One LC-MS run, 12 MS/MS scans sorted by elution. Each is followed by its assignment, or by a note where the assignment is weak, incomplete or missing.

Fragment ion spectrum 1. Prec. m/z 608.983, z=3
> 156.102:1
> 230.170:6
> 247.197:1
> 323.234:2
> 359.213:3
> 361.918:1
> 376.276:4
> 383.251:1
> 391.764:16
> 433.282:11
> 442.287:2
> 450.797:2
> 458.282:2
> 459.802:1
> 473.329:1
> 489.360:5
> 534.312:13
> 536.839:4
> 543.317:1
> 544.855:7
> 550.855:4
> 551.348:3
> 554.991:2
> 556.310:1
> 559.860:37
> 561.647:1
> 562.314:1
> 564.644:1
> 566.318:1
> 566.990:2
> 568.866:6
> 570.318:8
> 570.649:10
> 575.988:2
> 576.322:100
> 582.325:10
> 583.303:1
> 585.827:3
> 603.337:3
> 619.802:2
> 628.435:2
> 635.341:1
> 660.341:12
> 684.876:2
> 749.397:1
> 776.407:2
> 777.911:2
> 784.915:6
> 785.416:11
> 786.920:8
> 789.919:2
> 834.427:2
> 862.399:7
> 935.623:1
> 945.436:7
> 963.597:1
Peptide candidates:
1) [TMT6plex]-EVSDSDT[Phospho]HRIK[TMT6plex] - 95%
2) [TMT6plex]-EVSDS[Phospho]DTHRIK[TMT6plex] - 5%
Same sequence; the site is what is uncertain.
Mods: a TMT 6/10/11-plex tag on the N-terminus, phosphorylation on T7 and a TMT 6/10/11-plex tag on K11
Intensity explained: 56%
From protein: Myomesin 2 (Myom2, Q14BI5)
Measured neutral mass: 1823.927 Da
Matched peaks (top candidate): 376.276 -> y_1, 489.360 -> y_2, 323.234 -> y_3++, 391.764 -> y_4++, 583.303 -> y_7++, 359.213 -> b_1, 458.282 -> b_2, 660.341 -> b_4, 862.399 -> b_6, 628.435 -> y_3-NH3, 383.251 -> y_4-NH3++, 433.282 -> y_5-H3PO4++, 534.312 -> y_7-H3PO4++, 635.341 -> y_9-H3PO4++, 684.876 -> y_10-H3PO4++, 945.436 -> b_7-H3PO4, 619.802 -> b_9-H3PO4++, 576.322 -> prec-H3PO4+++, 230.170 -> whole tag

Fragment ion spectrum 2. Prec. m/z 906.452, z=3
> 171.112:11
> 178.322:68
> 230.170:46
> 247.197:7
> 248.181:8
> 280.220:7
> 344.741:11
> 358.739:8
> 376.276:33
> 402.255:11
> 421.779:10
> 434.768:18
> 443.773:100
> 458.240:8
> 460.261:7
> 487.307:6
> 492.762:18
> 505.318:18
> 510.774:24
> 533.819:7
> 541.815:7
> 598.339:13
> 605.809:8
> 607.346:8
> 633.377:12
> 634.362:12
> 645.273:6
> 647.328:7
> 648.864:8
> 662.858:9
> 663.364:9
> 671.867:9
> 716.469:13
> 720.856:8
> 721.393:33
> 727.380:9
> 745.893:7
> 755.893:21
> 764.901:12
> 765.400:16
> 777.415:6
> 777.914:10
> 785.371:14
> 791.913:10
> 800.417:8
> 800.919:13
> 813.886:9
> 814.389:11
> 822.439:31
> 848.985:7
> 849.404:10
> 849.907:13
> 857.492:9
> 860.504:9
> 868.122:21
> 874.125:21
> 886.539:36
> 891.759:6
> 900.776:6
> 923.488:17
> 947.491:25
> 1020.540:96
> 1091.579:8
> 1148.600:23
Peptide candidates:
1) [TMT6plex]-K[TMT6plex]EST[Phospho]PETEEGAPTTSEEK[TMT6plex] - 98%
Mods: a TMT 6/10/11-plex tag on the N-terminus, a TMT 6/10/11-plex tag on K1, phosphorylation on T4 and a TMT 6/10/11-plex tag on K18
Intensity explained: 64%
From protein: Small muscular protein (Smpx, Q9DC77)
Measured neutral mass: 2716.334 Da
Matched peaks: 376.276 -> y_1, 505.318 -> y_2, 634.362 -> y_3, 721.393 -> y_4, 822.439 -> y_5, 923.488 -> y_6, 1020.540 -> y_7, 510.774 -> y_7++, 1091.579 -> y_8, 1148.600 -> y_9, 716.469 -> b_2, 358.739 -> b_2++, 402.255 -> b_3++, 492.762 -> b_4++, 605.809 -> b_6++, 720.856 -> b_8++, 785.371 -> b_9++, 813.886 -> b_10++, 849.404 -> b_11++, 487.307 -> y_2-H2O, 886.539 -> b_4-H3PO4, 443.773 -> b_4-H3PO4++, 607.346 -> b_7-H3PO4++, 647.328 -> b_7-H2O++, 671.867 -> b_8-H3PO4++, 764.901 -> b_10-H3PO4++, 800.417 -> b_11-H3PO4++, 900.776 -> prec-NH3+++, 645.273 -> internal PTTSEE, 230.170 -> whole tag, 765.400 -> b_10-H3PO4++ iso1, 800.919 -> b_11-H3PO4++ iso1, 814.389 -> b_10++ iso1, 849.907 -> b_11++ iso1

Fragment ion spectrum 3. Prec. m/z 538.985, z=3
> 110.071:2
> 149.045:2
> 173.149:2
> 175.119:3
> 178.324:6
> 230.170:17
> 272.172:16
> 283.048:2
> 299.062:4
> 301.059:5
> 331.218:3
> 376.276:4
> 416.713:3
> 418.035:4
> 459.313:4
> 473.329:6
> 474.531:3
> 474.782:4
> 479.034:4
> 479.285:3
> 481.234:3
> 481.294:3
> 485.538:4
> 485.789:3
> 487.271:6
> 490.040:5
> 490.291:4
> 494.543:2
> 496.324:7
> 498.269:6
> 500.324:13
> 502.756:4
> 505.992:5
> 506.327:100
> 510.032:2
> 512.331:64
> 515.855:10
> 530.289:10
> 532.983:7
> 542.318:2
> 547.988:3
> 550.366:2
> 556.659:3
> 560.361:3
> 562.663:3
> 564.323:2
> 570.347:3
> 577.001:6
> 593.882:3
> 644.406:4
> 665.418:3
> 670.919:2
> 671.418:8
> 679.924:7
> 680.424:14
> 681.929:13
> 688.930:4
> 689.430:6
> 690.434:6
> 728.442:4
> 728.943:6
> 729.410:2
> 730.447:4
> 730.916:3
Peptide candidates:
1) [TMT6plex]-TSS[Phospho]IK[TMT6plex]SPK[TMT6plex] - 85%
2) [TMT6plex]-TS[Phospho]SIK[TMT6plex]SPK[TMT6plex] - 15%
Same sequence; the site is what is uncertain.
Mods: a TMT 6/10/11-plex tag on the N-terminus, phosphorylation on S3, a TMT 6/10/11-plex tag on K5 and a TMT 6/10/11-plex tag on K8
Intensity explained: 39%
From protein: LIM domain and actin-binding protein 1 (Lima1, Q9ERG0)
Measured neutral mass: 1613.933 Da
Matched peaks (top candidate): 376.276 -> y_1, 473.329 -> y_2, 560.361 -> y_3, 459.313 -> y_4++, 515.855 -> y_5++, 331.218 -> b_1, 272.172 -> y_3-NH3++, 550.366 -> y_6-H3PO4++, 593.882 -> y_7-H3PO4++, 487.271 -> b_3-H3PO4, 506.327 -> prec-H3PO4+++, 532.983 -> prec-H2O+++, 230.170 -> whole tag

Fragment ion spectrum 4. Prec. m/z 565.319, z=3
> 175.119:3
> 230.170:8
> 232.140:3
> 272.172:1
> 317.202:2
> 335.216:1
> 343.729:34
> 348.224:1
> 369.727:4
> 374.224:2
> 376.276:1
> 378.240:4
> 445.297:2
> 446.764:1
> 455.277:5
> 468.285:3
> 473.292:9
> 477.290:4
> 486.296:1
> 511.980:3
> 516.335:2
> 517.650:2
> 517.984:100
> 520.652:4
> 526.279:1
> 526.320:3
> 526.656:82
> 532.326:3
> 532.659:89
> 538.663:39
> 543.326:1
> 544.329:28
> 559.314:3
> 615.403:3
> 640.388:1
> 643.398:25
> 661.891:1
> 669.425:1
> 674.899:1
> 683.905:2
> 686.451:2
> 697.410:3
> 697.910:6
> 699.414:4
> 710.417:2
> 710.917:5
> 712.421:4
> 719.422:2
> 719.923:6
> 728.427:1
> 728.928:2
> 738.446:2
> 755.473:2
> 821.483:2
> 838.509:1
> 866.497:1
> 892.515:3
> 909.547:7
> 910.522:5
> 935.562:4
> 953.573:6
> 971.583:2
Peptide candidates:
1) [TMT6plex]-SGVAVPTS[Phospho]PK[TMT6plex]GR - 98%
Mods: a TMT 6/10/11-plex tag on the N-terminus, phosphorylation on S8 and a TMT 6/10/11-plex tag on K10
Intensity explained: 45%
From protein: Programmed cell death protein 4 (Pdcd4, Q61823)
Measured neutral mass: 1692.935 Da
Matched peaks: 175.119 -> y_1, 232.140 -> y_2, 686.451 -> y_4, 343.729 -> y_4++, 526.279 -> y_7++, 317.202 -> b_1, 374.224 -> b_2, 473.292 -> b_3, 544.329 -> b_4, 643.398 -> b_5, 669.425 -> y_4-NH3, 335.216 -> y_4-NH3++, 755.473 -> y_5-H3PO4, 378.240 -> y_5-H3PO4++, 953.573 -> y_7-H3PO4, 477.290 -> y_7-H3PO4++, 640.388 -> y_11-H3PO4++, 455.277 -> b_3-H2O, 526.320 -> b_4-H2O, 910.522 -> b_8-H3PO4, 445.297 -> a_3, 516.335 -> a_4, 615.403 -> a_5, 532.659 -> prec-H3PO4+++, 559.314 -> prec-H2O+++, 230.170 -> whole tag

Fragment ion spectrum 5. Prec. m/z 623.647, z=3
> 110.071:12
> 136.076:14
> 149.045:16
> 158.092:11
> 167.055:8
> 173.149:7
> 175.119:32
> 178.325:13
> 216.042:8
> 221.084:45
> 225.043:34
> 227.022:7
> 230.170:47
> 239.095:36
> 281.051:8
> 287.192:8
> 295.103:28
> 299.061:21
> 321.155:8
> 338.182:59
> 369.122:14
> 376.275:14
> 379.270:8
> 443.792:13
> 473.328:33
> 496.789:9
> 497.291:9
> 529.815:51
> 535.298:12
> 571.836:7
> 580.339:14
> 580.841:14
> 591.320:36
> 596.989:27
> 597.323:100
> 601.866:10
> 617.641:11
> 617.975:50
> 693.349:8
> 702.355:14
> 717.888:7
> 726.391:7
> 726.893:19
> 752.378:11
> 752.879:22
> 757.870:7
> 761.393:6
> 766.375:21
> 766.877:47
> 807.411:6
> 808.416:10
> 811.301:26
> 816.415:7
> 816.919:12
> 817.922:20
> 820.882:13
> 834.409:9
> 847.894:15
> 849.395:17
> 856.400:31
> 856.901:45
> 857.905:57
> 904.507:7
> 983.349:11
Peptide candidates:
1) [TMT6plex]-GLK[TMT6plex]EGDTY[Phospho]EYR - 98%
Mods: a TMT 6/10/11-plex tag on the N-terminus, a TMT 6/10/11-plex tag on K3 and phosphorylation on Y8
Intensity explained: 31%
From protein: Titin (Ttn, A2ASS6)
Measured neutral mass: 1867.919 Da
Matched peaks: 175.119 -> y_1, 338.182 -> y_2, 811.301 -> y_5, 983.349 -> y_7, 287.192 -> b_1, 379.270 -> b_3++, 443.792 -> b_4++, 529.815 -> b_6++, 580.339 -> b_7++, 766.375 -> b_9++, 158.092 -> y_1-NH3, 321.155 -> y_2-NH3, 617.641 -> prec-H2O+++, 617.975 -> prec-NH3+++, 136.076 -> imm(Y), 216.042 -> imm(Y(ph)), 230.170 -> whole tag, 580.841 -> b_7++ iso1

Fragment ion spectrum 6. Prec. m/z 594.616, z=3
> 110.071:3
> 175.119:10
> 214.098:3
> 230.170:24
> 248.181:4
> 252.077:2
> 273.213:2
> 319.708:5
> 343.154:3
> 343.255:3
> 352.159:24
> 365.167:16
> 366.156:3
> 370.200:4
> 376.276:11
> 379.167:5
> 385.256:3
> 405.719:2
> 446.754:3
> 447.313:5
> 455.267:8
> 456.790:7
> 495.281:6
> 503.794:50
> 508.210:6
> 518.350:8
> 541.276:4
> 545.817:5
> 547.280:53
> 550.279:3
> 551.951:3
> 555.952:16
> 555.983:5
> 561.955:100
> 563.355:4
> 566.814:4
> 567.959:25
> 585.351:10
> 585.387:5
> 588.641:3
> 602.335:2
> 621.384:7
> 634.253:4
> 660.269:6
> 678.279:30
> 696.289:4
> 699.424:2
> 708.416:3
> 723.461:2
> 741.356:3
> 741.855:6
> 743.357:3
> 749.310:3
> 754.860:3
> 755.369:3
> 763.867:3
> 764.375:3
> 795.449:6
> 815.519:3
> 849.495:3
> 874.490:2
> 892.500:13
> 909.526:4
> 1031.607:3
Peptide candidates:
1) [TMT6plex]-C[Methylthio]ETS[Phospho]PPSSPRPLR - 90%
2) [TMT6plex]-C[Methylthio]ET[Phospho]SPPSSPRPLR - 5%
Same sequence; the site is what is uncertain.
Mods: a TMT 6/10/11-plex tag on the N-terminus, methylthio (MMTS) blocking on C1 and phosphorylation on S4
Intensity explained: 49%
From protein: Liprin-alpha 1 (Ppfia1, B8QI33)
Measured neutral mass: 1780.826 Da
Matched peaks (top candidate): 175.119 -> y_1, 385.256 -> y_3, 319.708 -> y_5++, 909.526 -> y_8, 455.267 -> y_8++, 503.794 -> y_9++, 379.167 -> b_1, 508.210 -> b_2, 621.384 -> y_5-NH3, 708.416 -> y_6-NH3, 795.449 -> y_7-NH3, 892.500 -> y_8-NH3, 446.754 -> y_8-NH3++, 495.281 -> y_9-NH3++, 678.279 -> b_4-H3PO4, 755.369 -> b_12-H3PO4++, 561.955 -> prec-H3PO4+++, 230.170 -> whole tag

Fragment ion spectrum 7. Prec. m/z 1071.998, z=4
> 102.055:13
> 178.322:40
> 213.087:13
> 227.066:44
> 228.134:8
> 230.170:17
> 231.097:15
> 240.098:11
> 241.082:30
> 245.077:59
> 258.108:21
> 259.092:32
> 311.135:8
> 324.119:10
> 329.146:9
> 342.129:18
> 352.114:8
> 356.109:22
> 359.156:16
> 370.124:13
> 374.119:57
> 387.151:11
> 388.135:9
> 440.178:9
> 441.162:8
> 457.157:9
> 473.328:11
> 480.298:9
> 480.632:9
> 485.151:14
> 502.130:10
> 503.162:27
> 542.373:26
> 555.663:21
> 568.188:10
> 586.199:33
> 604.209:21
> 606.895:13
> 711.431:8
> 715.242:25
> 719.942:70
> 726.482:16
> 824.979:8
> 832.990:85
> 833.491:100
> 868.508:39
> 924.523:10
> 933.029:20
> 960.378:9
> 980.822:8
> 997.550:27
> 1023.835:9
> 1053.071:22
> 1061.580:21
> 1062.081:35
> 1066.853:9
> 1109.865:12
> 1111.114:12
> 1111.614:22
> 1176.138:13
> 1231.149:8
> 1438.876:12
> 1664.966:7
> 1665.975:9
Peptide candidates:
1) [Acetyl]-MSDEETEQVEEEAQEEEVQEEAPEPEEK[TMT6plex]PRPK[TMT6plex] - 90%
Mods: acetylation on the N-terminus, a TMT 6/10/11-plex tag on K28 and a TMT 6/10/11-plex tag on K32
Intensity explained: 59%
From protein: Isoform B3e17 of Troponin T, fast skeletal muscle (Tnnt3, Q9QZ47-10)
Measured neutral mass: 4283.963 Da
Matched peaks: 473.328 -> y_2, 726.482 -> y_4, 542.373 -> y_5++, 606.895 -> y_6++, 1438.876 -> y_8, 719.942 -> y_8++, 480.298 -> y_8+++, 1664.966 -> y_10, 832.990 -> y_10++, 555.663 -> y_10+++, 868.508 -> y_11++, 933.029 -> y_12++, 997.550 -> y_13++, 1061.580 -> y_14++, 1111.114 -> y_15++, 711.431 -> y_8-NH3++, 924.523 -> y_12-NH3++, 1053.071 -> y_14-NH3++, 1231.149 -> y_17-H2O++, 311.135 -> internal EAQ-H2O, 329.146 -> internal EAQ, 356.109 -> internal DEE-H2O, 359.156 -> internal TEQ, 370.124 -> internal EEE-H2O, 374.119 -> internal DEE, 387.151 -> internal QEE, 388.135 -> internal EEE, 102.055 -> imm(E), 230.170 -> whole tag, 480.632 -> y_8+++ iso1, 833.491 -> y_10++ iso1, 1062.081 -> y_14++ iso1, 1111.614 -> y_15++ iso1, 1665.975 -> y_10 iso1

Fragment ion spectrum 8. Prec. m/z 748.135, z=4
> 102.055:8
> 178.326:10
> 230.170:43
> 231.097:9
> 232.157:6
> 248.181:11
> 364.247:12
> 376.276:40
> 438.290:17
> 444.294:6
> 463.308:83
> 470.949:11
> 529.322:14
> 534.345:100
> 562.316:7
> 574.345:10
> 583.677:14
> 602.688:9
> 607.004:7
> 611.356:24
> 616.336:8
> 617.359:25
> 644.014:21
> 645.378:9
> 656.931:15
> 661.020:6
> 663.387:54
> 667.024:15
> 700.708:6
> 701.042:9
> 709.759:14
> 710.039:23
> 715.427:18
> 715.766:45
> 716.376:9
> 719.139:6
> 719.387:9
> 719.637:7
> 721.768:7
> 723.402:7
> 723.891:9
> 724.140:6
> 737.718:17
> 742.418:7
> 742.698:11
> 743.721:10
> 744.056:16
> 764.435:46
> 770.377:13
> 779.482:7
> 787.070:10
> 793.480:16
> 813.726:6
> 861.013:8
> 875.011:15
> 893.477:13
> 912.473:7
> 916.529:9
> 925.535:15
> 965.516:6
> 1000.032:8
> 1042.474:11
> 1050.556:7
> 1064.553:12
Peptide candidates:
1) [TMT6plex]-K[TMT6plex]AS[Phospho]LK[TMT6plex]DSGEYTC[Methylthio]ETEASK[TMT6plex] - 98%
Mods: a TMT 6/10/11-plex tag on the N-terminus, a TMT 6/10/11-plex tag on K1, phosphorylation on S3, a TMT 6/10/11-plex tag on K5, methylthio (MMTS) blocking on C12 and a TMT 6/10/11-plex tag on K18
Intensity explained: 53%
From protein: Obscurin (Obscn, A2AAJ9)
Measured neutral mass: 2988.511 Da
Matched peaks: 376.276 -> y_1, 463.308 -> y_2, 232.157 -> y_2++, 534.345 -> y_3, 663.387 -> y_4, 764.435 -> y_5, 893.477 -> y_6, 1042.474 -> y_7, 470.949 -> b_6+++, 616.336 -> b_10+++, 742.698 -> b_13+++, 645.378 -> y_4-H2O, 364.247 -> b_3-H3PO4++, 656.931 -> b_6-H3PO4++, 793.480 -> b_9-H3PO4++, 875.011 -> b_10-H3PO4++, 925.535 -> b_11-H3PO4++, 965.516 -> b_11-H2O++, 1000.032 -> b_12-H3PO4++, 1064.553 -> b_13-H3PO4++, 231.097 -> internal ET, 102.055 -> imm(E), 230.170 -> whole tag

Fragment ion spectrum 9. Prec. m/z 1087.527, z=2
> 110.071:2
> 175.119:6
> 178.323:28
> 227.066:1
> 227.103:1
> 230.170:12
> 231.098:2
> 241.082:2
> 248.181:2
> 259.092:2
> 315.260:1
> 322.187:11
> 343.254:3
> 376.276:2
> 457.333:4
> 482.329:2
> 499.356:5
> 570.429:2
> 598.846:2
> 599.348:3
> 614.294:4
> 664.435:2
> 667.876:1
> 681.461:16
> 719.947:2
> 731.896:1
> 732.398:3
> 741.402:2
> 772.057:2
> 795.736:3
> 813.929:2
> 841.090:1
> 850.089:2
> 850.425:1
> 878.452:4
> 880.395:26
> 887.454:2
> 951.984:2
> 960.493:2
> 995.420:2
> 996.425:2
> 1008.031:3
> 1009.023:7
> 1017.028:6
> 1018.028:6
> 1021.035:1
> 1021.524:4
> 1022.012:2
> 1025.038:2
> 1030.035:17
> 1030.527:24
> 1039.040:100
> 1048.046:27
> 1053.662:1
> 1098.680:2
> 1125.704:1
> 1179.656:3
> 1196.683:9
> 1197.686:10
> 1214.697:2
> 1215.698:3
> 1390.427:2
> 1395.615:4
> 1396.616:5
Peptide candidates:
1) [TMT6plex]-LRVT[Phospho]GLTEDHEYEFR - 95%
Mods: a TMT 6/10/11-plex tag on the N-terminus and phosphorylation on T4
Intensity explained: 31%
From protein: Titin (Ttn, A2ASS6)
Measured neutral mass: 2173.039 Da
Matched peaks: 175.119 -> y_1, 322.187 -> y_2, 614.294 -> y_4, 880.395 -> y_6, 995.420 -> y_7, 1395.615 -> y_11, 343.254 -> b_1, 499.356 -> b_2, 482.329 -> b_2-NH3, 681.461 -> b_4-H3PO4, 1196.683 -> b_9-H3PO4, 598.846 -> b_9-H3PO4++, 731.896 -> b_11-H3PO4++, 315.260 -> a_1, 570.429 -> a_3, 110.071 -> imm(H), 230.170 -> whole tag, 599.348 -> b_9-H3PO4++ iso1, 996.425 -> y_7 iso1, 1197.686 -> b_9-H3PO4 iso1, 1396.616 -> y_11 iso1

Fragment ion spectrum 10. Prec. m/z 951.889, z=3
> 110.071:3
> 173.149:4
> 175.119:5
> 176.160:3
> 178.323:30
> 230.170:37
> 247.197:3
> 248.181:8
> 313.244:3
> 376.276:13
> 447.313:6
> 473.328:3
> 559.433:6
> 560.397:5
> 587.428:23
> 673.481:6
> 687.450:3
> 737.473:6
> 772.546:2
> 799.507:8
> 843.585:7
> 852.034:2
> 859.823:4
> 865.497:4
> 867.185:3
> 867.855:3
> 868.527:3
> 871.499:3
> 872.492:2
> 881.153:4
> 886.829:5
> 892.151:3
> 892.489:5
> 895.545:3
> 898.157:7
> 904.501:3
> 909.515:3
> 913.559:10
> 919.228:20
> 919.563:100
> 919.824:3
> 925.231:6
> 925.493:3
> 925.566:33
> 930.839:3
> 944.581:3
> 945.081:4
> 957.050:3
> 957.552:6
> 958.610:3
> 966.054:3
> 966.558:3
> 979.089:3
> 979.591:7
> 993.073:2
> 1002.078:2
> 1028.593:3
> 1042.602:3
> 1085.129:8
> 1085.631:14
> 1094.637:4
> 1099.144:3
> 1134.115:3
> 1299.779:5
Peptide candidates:
1) [TMT6plex]-K[TMT6plex]PDS[Phospho]VSVETGK[TMT6plex]DAVILAK[TMT6plex] - 80%
2) [TMT6plex]-K[TMT6plex]PDSVS[Phospho]VETGK[TMT6plex]DAVILAK[TMT6plex] - 15%
Same sequence; the site is what is uncertain.
From protein: Myosin-binding protein C, fast-type (Mybpc2, Q5XKE0)
Measured neutral mass: 2852.645 Da
Matched peaks (top candidate): 376.276 -> y_1, 447.313 -> y_2, 560.397 -> y_3, 673.481 -> y_4, 772.546 -> y_5, 843.585 -> y_6, 958.610 -> y_7, 737.473 -> y_10++, 944.581 -> y_14++, 1134.115 -> y_17++, 587.428 -> b_1, 799.507 -> b_3, 979.089 -> y_15-H3PO4++, 1085.129 -> y_17-H3PO4++, 868.527 -> b_4-H3PO4, 957.050 -> b_12-H3PO4++, 559.433 -> a_1, 919.228 -> prec-H3PO4+++, 230.170 -> whole tag, 945.081 -> y_14++ iso1, 957.552 -> b_12-H3PO4++ iso1, 979.591 -> y_15-H3PO4++ iso1, 1085.631 -> y_17-H3PO4++ iso1

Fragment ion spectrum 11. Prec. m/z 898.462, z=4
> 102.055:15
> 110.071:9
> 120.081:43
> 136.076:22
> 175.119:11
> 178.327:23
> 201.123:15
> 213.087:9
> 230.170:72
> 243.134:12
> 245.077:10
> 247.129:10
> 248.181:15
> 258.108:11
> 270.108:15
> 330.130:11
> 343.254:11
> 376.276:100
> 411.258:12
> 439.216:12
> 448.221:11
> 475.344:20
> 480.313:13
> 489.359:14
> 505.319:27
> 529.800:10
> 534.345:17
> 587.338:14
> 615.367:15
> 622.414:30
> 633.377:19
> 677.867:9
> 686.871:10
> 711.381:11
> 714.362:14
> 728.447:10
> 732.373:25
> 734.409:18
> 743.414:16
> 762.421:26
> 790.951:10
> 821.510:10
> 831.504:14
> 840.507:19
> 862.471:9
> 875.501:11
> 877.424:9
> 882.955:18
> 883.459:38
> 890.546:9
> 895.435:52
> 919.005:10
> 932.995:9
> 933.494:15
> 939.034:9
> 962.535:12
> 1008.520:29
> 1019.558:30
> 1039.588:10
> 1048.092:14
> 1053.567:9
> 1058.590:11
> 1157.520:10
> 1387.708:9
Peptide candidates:
1) [TMT6plex]-AADSGTYIC[Methylthio]QLSNDVGT[Phospho]TSSK[TMT6plex]ATIFVK[TMT6plex] - 20%
2) [TMT6plex]-AADSGTYIC[Methylthio]QLSNDVGTTS[Phospho]SK[TMT6plex]ATIFVK[TMT6plex] - 20%
3) [TMT6plex]-AADSGTYIC[Methylthio]QLSNDVGTTSSK[TMT6plex]AT[Phospho]IFVK[TMT6plex] - 20%
4) [TMT6plex]-AADSGTYIC[Methylthio]QLSNDVGTT[Phospho]SSK[TMT6plex]ATIFVK[TMT6plex] - 15%
Same sequence; the site is what is uncertain.
Measured neutral mass: 3589.819 Da
Matched peaks (top candidate): 376.276 -> y_1, 475.344 -> y_2, 622.414 -> y_3, 939.034 -> y_13++, 1053.567 -> y_15++, 732.373 -> b_6, 895.435 -> b_7, 1008.520 -> b_8, 1157.520 -> b_9, 840.507 -> y_12-H3PO4++, 1048.092 -> y_16-H3PO4++, 714.362 -> b_6-H2O, 877.424 -> b_7-H2O, 633.377 -> internal TSSK[TMT6plex], 120.081 -> imm(F), 136.076 -> imm(Y), 230.170 -> whole tag

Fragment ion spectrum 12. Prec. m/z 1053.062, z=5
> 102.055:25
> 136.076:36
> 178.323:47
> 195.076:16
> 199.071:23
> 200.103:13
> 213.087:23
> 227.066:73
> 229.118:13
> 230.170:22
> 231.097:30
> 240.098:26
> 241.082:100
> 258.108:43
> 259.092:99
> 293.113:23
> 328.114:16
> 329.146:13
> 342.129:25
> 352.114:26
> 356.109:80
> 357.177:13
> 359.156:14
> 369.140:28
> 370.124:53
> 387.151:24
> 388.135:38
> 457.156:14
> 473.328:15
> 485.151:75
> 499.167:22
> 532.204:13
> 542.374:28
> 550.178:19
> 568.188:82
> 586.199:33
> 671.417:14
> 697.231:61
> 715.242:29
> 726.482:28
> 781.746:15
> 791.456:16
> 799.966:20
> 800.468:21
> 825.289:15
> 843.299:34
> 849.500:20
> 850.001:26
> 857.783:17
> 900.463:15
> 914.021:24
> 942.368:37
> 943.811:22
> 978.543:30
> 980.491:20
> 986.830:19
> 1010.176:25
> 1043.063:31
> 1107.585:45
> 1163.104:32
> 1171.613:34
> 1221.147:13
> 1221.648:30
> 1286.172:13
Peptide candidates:
1) [Acetyl]-S[Phospho]DEETEQVEEQYEEEEEAQEEEVQEEEEVQEEEK[TMT6plex]PRPK[TMT6plex] - 99%
Mods: acetylation on the N-terminus, phosphorylation on S1, a TMT 6/10/11-plex tag on K34 and a TMT 6/10/11-plex tag on K38
Intensity explained: 55%
From protein: Isoform A6e17 of Troponin T, fast skeletal muscle (Tnnt3, Q9QZ47-6)
Measured neutral mass: 5260.274 Da
Matched peaks: 473.328 -> y_2, 726.482 -> y_4, 542.374 -> y_5++, 671.417 -> y_7++, 799.966 -> y_9++, 849.500 -> y_10++, 914.021 -> y_11++, 978.543 -> y_12++, 1043.063 -> y_13++, 1107.585 -> y_14++, 1171.613 -> y_15++, 1221.147 -> y_16++, 900.463 -> y_18+++, 791.456 -> y_9-NH3++, 1163.104 -> y_15-NH3++, 227.066 -> b_2-H3PO4, 356.109 -> b_3-H3PO4, 485.151 -> b_4-H3PO4, 586.199 -> b_5-H3PO4, 715.242 -> b_6-H3PO4, 843.299 -> b_7-H3PO4, 942.368 -> b_8-H3PO4, 329.146 -> internal EAQ, 357.177 -> internal EQV, 359.156 -> internal TEQ, 369.140 -> internal EEQ-H2O, 370.124 -> internal EEE-H2O, 387.151 -> internal EEQ, 388.135 -> internal EEE, 102.055 -> imm(E), 136.076 -> imm(Y), 230.170 -> whole tag, 800.468 -> y_9++ iso1, 850.001 -> y_10++ iso1, 1221.648 -> y_16++ iso1

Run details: Taxonomy: Mus musculus. Recorded for this sample: strain: C57BL/6J; material: quadriceps muscle; extract: TiO2 phosphopeptide enrichment (acetyl-lysine flow-through); sex: male; mixed groups: young, aged, aged + Corylin, pooled reference. Proteolytic enzyme: trypsin. The instrument used was Orbitrap Fusion Lumos.